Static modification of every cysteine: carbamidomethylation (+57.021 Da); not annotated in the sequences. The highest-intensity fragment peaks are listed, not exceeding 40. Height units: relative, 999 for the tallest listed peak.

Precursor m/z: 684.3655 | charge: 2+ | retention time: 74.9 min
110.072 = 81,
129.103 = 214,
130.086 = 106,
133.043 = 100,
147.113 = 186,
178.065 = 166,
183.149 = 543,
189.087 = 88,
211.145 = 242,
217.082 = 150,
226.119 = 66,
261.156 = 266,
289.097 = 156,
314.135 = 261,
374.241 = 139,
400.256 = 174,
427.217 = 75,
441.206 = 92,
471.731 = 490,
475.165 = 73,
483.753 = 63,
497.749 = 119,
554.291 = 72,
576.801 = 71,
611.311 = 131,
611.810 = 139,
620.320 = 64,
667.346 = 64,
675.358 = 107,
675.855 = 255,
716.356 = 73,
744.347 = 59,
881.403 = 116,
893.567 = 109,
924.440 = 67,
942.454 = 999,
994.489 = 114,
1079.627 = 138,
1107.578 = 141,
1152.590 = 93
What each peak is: y1 +K 147.113 | y2 +N 261.156 | y3 +L 374.241 | y7 893.567 | y9 +AD 1079.627 | b2 +CQ 289.097 | b4 +AD 475.165 | b6 +IR 744.347 | b7 +H 881.403 | b7^2+ 441.206 | b8 +I 994.489 | b8^2+ 497.749 | b9 +L 1107.578 | b9^2+ 554.291 | b10^2+ +N 611.311 | y1-18 129.103 | y1-17 130.086 | a1 133.043 | a6 716.356 | p-18^2+ 675.358 | p-17^2+ 675.855 | H immonium 110.072 | b10^2+ 13C 611.810
Interpretation: CQADIRHILNK
Posterior probability: 98%
Calculated mass: 1366.7140 Da; From protein: Translational activator of cytochrome c oxidase 1 (TACO1, Q9BSH4); Organism: Homo sapiens

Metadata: Source organism: Homo sapiens. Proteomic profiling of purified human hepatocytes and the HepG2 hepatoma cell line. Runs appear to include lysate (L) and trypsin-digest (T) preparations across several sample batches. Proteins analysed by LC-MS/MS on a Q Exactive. Sample details: method: Q Exactive, LC-MS/MS. The proteins underwent trypsin digestion. The fragments were produced by HCD.